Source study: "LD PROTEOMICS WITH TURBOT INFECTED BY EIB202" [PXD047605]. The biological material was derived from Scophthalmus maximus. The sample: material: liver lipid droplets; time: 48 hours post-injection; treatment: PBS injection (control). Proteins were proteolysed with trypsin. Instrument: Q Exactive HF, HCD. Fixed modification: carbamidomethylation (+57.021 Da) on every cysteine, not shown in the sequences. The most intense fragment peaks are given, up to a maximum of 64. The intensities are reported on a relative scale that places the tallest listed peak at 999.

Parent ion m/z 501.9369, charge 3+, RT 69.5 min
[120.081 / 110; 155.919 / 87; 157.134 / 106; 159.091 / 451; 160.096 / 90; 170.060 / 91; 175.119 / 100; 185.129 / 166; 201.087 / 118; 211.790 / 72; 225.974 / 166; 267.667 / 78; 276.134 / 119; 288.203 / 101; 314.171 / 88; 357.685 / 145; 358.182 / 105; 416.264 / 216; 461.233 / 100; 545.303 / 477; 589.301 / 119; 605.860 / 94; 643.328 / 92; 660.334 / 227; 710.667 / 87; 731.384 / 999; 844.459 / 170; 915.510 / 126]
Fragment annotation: 175.12 y1 | 288.20 y2 | 416.26 y3 | 545.30 y4 | 731.38 y5 | 844.46 y6 | 915.51 y7 | 185.13 b2 | 314.17 b3 | 461.23 b4 | 589.30 b5 | 660.33 b6 | 357.69 y5-NH3++ | 157.13 a2 | 201.09 internal-AE | 276.13 internal-FQ | 120.08 F immonium | 159.09 W immonium | 160.10 W immonium isotope
Assignment: LAEFQALWEQIR
Assignment confidence: 0.99
PTMs: none; Chemical formula: C70H106N18O19; Calculated mass: 1502.7882 Da; Observed mass: 1502.789 Da; Residues the ladder does not order: L1-A2